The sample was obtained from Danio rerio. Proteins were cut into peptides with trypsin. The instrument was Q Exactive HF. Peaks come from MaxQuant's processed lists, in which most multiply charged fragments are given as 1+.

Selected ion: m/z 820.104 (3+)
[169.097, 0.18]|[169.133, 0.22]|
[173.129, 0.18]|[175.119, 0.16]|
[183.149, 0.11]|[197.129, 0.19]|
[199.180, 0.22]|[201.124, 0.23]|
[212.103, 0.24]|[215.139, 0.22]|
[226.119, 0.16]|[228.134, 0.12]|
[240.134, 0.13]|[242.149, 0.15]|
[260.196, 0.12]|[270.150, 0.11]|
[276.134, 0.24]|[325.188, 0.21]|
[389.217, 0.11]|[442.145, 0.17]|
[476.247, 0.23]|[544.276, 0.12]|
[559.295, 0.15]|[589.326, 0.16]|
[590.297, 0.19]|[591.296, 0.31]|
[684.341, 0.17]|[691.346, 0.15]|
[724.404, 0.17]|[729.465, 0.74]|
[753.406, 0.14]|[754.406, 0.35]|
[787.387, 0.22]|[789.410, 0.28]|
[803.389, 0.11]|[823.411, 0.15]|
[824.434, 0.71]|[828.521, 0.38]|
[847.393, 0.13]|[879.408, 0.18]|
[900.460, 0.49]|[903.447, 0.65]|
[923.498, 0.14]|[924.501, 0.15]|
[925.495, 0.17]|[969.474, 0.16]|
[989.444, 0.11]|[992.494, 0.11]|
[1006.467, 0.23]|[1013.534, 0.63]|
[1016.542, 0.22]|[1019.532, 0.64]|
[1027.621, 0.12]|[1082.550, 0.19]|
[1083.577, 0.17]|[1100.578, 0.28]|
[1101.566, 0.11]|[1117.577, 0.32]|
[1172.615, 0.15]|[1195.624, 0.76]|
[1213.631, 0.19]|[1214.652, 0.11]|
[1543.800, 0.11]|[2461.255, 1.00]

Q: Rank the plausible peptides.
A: LC(+57.02)DRLELISLQTLNEALSAGNK 99%

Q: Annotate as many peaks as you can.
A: 389.217 is y4 | 476.247 is y5 | 559.295 is y11++ | 589.326 is y6 | 787.387 is b6 | 789.410 is y8 | 900.460 is b7 | 903.447 is y9 | 1013.534 is b8 | 1016.542 is y10 | 1082.550 is b9-H2O | 1100.578 is b9 | 1117.577 is y11

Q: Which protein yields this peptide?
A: DnaJ homolog subfamily C member 2 (dnajc2, Q6NWJ4), residues 380 to 401.

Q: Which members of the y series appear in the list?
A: y4, y5, y6, y8, y9, y10 and y11.

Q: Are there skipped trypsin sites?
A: The chain stayed uncut after R4, which makes 1.

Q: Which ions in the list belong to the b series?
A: b6, b7, b8 and b9.